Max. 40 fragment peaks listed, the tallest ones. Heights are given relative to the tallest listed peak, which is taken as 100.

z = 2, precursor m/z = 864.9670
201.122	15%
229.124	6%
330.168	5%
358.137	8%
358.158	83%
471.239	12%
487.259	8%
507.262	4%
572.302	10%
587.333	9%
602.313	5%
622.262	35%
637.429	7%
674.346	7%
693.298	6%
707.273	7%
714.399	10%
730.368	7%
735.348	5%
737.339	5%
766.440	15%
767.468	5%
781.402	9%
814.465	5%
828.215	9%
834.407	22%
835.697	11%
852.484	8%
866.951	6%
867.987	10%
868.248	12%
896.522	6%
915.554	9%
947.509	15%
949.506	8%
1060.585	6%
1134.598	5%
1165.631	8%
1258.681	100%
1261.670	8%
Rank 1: DLEIPTILVINMSDR
Confidence: 99%
Modified residues: none; Theoretical neutral mass: 1727.9128 Da; Precursor error: +3.9 ppm; Intensity explained: 59%; Bond coverage: 7 of 14; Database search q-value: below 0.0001; Observed mass: 1727.919 Da
Fragment assignments: y11 1258.681, b3 358.158, y5 622.262, y7 834.407, a2 201.122, y8 947.509, b4 471.239, y10-H2O²⁺ 572.302, internal-PTILVI 637.429, y9 1060.585, y6 735.348, a3 330.168

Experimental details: Taxonomy: Flavobacterium johnsoniae. Recorded for this sample: medium: CYE medium. Digestion of the proteins employed trypsin. Instrument: timsTOF Pro.